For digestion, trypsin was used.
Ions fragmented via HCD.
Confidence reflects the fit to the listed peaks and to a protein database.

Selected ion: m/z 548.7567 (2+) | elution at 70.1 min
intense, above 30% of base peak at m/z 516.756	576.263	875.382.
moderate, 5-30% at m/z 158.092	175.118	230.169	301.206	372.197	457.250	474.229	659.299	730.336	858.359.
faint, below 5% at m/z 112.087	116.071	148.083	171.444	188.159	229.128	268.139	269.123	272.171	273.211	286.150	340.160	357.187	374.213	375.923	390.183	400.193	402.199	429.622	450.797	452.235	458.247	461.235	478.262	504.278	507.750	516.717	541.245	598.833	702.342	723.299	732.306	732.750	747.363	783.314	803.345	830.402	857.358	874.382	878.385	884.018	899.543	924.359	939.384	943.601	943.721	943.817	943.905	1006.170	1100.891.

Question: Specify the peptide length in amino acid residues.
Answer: 7 residues.

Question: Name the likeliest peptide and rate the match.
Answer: [TMT6plex]-AC[Carbamidomethyl]DM[Oxidation]AQR (0.95)

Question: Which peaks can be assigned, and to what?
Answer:
112.087 → immonium R-NH3
158.092 → y(1)-NH3
175.118 → y(1)
230.169 → intact tag
273.211 → a(1)
286.150 → y(2)-NH3
301.206 → b(1)
357.187 → y(3)-NH3
374.213 → y(3)
457.250 → y(4)-CH4SO
461.235 → b(2)
516.756 → prec-CH4SO++
576.263 → b(3)
659.299 → b(4)-CH4SO
723.299 → b(4)
730.336 → b(5)-CH4SO
732.306 → y(6)-CH4SO

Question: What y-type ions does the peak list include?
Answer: y1 and y3.

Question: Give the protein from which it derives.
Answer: Uncharacterized protein (CHLRE_09g392319v5, A8J064), residues 391 to 397.